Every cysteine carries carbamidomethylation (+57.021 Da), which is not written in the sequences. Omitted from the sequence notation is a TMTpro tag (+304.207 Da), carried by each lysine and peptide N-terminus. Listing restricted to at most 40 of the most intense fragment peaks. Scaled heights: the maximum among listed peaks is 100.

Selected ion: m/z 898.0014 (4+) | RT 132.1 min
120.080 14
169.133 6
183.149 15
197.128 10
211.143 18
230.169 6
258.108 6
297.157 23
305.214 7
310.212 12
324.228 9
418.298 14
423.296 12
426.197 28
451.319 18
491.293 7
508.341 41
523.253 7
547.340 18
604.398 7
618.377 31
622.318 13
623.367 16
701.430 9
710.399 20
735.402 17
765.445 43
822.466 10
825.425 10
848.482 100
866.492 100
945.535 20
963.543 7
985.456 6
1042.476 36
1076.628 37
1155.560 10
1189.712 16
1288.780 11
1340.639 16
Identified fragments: y1 = 451.319 | y2 = 508.341 | y3 = 623.367 | y4 = 710.399 | y5 = 825.425 | y6 = 985.456 | y7 = 1042.476 | y8 = 1155.560 | y10 = 1340.639 | b1 = 418.298 | b2 = 547.340 | b3 = 618.377 | b4 = 765.445 | b5 = 866.492 | b6 = 963.543 | b7 = 1076.628 | b8 = 1189.712 | b9 = 1288.780 | b5-H2O = 848.482 | b6-H2O = 945.535 | int VP-CO = 169.133 | int PL-CO = 183.149 | int VP = 197.128 | int PL = 211.143 | int QE = 258.108 | int PAQ = 297.157 | int LVP = 310.212 | int PLL = 324.228 | int PLLV = 423.296 | int PAQE = 426.197 | int PAQEP = 523.253 | int PAQEPV = 622.318 | immonium F = 120.080 | intact tag = 305.214
Sequence: IEAFTPLLVPAQEPVILLGQIGCDSN[Deamidated]GK, probability 99%
Modifications: deamidation on N26
Molecular formula: C150[13C]14H268N34[15N]4O48S
Bond coverage: 18 of 27
Species: Mus musculus
Order not fixed by the main ion series: P10-L18, G19-Q20

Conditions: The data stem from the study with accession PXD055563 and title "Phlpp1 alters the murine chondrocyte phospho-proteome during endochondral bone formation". The sample was prepared from Mus musculus. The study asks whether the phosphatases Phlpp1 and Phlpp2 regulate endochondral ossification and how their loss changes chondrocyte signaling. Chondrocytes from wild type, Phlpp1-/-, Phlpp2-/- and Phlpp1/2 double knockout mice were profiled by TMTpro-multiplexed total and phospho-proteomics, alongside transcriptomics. Sample details: material: chondrocytes; extract: total protein (unenriched); fraction: 03. The protease here was trypsin. Data acquired on Orbitrap Fusion Lumos.